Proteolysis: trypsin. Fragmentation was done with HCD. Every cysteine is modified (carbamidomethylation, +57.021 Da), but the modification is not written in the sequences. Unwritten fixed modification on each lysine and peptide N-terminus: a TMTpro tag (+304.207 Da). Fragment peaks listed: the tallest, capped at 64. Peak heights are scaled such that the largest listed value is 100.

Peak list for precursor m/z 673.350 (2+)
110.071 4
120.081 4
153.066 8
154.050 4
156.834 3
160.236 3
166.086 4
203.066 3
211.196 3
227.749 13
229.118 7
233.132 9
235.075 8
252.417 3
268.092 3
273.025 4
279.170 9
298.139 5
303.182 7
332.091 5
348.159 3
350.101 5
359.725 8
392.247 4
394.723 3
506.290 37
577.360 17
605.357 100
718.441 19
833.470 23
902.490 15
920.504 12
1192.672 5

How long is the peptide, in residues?
9 residues long.

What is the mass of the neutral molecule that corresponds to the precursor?
Mass (neutral) 1344.685 Da, computed as (m/z − 1.00728) × 2.

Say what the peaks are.
166.086 = y1; 279.170 = y2; 392.247 = b1; 506.290 = b2; 605.357 = b3; 718.441 = b4; 833.470 = b5; 920.504 = b6; 902.490 = b6-18; 577.360 = a3; 203.066 = int(DS); 229.118 = int(ID); 235.075 = int(SM[Oxidation]); 332.091 = int(DSM[Oxidation]-18); 348.159 = int(SM[Oxidation]L); 350.101 = int(DSM[Oxidation]); 120.081 = imm(F)

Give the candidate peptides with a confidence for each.
SNVIDSM[Oxidation]LF
Match probability: 0.99
Alternatives: none in contention

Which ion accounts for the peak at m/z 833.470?
The ion b5 accounts for m/z 833.470: the first 5 residues (SNVID), charge 1+.

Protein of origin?
Structural maintenance of chromosomes protein 4 (SMC4, Q9NTJ3), residues 120 to 128.

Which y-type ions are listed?
y1 and y2.

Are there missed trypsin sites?
Missed sites: 0.